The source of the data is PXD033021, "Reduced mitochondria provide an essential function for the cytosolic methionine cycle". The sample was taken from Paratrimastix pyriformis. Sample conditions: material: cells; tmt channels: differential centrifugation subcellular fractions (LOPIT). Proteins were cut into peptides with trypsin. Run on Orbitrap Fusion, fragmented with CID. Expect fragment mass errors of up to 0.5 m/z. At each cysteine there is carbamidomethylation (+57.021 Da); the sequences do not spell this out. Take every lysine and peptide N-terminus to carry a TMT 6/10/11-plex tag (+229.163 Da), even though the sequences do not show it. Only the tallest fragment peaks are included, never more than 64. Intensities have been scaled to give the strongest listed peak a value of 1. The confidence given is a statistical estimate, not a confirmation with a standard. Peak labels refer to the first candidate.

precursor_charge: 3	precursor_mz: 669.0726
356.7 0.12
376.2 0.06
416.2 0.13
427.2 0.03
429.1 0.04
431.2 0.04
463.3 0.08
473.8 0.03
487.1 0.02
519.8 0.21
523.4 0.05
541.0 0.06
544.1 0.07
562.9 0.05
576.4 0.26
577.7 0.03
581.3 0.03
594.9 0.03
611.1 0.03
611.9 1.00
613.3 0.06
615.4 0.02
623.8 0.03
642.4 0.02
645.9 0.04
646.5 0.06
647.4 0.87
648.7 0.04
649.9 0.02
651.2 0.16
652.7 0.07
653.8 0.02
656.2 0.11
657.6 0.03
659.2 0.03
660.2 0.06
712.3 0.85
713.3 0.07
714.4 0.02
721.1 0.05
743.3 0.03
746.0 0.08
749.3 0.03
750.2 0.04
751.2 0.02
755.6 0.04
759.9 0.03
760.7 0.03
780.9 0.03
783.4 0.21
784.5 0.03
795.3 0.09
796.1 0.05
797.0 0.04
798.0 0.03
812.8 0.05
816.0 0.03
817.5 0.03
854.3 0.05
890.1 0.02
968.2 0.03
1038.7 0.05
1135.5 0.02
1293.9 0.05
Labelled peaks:
m/z 611.9: b10++
m/z 647.4: b11++
m/z 712.3: y8
m/z 576.4: b9++
m/z 783.4: y9
m/z 519.8: b8++
m/z 416.2: y4
m/z 356.7: y8++
m/z 795.3: b15++
m/z 463.3: b7++
m/z 713.3: y8 iso1
m/z 544.1: y6
m/z 541.0: y12++
m/z 854.3: y10
m/z 1293.9: b11
m/z 1038.7: b8
m/z 784.5: y9 iso1
m/z 615.4: y7
m/z 487.1: y5
Candidate peptides:
1. VGLALELLLAAPAGAPSGR	0.99
Calculated monoisotopic mass: 2004.1935 Da
Precursor mass error: +1.3 ppm
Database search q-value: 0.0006